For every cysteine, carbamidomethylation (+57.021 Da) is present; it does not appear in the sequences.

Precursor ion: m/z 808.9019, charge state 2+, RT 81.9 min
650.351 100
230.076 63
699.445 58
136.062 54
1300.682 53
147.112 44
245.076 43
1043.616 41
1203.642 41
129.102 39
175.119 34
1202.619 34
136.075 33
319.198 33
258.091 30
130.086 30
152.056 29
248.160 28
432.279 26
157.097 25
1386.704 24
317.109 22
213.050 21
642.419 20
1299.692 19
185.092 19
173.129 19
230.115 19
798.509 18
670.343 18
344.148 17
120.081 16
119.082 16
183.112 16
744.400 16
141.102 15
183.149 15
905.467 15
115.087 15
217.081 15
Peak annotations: y1 (147.112); y2 (248.160); y3 (319.198); y4 (432.279); y6 (642.419); y7 (699.445); y8 (798.509); y11 (1043.616); y12 (1203.642); y13 (1300.682); b2 (230.076); b3 (317.109); y1-H2O (129.102); y1-NH3 (130.086); b2-NH3 (213.050); int(VG) (157.097); int(SP) (185.092); int(PC) (258.091)
Leading candidate: NDSPCGSTVGPILATK (confidence 0.99)
Modified residues: only the fixed ones
Monoisotopic mass: 1615.7876 Da
Precursor mass error: +1.0 ppm
Matched intensity: 51%
Bond coverage: 11 of 15
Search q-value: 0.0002
Source protein: Aspartyl aminopeptidase (dnpp-1, Q19087)
Position in protein: 406-421
Species: Caenorhabditis elegans
Measured neutral mass: 1615.789 Da
Residues whose order the peaks leave open: N1-D2, G6-T8, P11-I12

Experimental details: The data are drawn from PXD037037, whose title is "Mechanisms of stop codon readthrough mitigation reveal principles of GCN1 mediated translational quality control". Species listed for the study: Caenorhabditis elegans and Homo sapiens. Enzyme: trypsin. Note that the data were acquired on Q Exactive HF with HCD fragmentation.